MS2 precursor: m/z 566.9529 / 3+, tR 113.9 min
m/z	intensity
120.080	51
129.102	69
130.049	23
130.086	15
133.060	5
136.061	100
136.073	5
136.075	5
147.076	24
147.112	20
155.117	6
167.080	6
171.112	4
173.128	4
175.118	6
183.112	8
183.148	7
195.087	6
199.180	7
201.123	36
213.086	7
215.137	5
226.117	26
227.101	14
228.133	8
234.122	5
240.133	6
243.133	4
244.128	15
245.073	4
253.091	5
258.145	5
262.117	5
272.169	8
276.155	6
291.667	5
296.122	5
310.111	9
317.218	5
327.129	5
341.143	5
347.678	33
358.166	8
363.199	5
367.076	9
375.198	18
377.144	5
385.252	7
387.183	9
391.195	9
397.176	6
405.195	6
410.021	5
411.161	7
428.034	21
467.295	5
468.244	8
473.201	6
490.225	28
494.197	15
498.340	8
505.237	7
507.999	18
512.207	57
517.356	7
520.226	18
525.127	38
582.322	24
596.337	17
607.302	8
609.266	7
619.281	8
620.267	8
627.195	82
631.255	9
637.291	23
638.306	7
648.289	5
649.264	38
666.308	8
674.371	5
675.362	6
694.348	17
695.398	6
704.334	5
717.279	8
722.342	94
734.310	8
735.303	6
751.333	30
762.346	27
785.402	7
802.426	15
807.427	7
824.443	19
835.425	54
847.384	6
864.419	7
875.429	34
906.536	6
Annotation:
- y1 +N, 133.06
- y3 +KN, 375.20
- y4 +D, 490.23
- y5 +F, 637.29
- y6 +N, 751.33
- y7 +L, 864.42
- b4, 397.18
- b5 +D, 512.21
- b6 +P, 609.27
- b7 +I, 722.34
- b8 +I, 835.43
- y3-NH3, 358.17
- y4-NH3, 473.20
- y5-H2O, 619.28
- y5-NH3, 620.27
- y6-NH3, 734.31
- y7-NH3, 847.38
- b5-H2O, 494.20
- b7-H2O, 704.33
- a7, 694.35
- a8, 807.43
- GHD internal, 310.11
- NFD internal, 377.14
- FDK internal, 391.20
- TGHD internal, 411.16
- NFDK internal, 505.24
- Imm-F, 120.08
Best candidate: TTGHDPIILNFDKNN (almost certain, 99%)
Calculated mass: 1697.8373 Da
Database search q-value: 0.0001
Source protein: PrdX deacylase domain-containing protein 1 (LOC718926, F6QKH0)
Residues: 233-247
Observed mass: 1697.837 Da
Apparently also in the isolation window: DIKPQLELIEDEEK, 3+, precursor 566.97. Ions: y1 147.11, y2 276.16, y3 405.20, y4 520.23, b5 582.32, y5 649.26, y6 762.35, b7 824.44, y7 875.43

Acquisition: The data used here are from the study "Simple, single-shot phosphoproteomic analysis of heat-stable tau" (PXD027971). Species listed for the study: Macaca mulatta and Rattus norvegicus. Conditions of this sample: material: dorsolateral prefrontal cortex; time: 25.3 years of age; age group: aged; extract: heat-stable fraction, TiO2 phosphopeptide enrichment. Enzymatic digestion was performed using trypsin. Instrument: Q Exactive.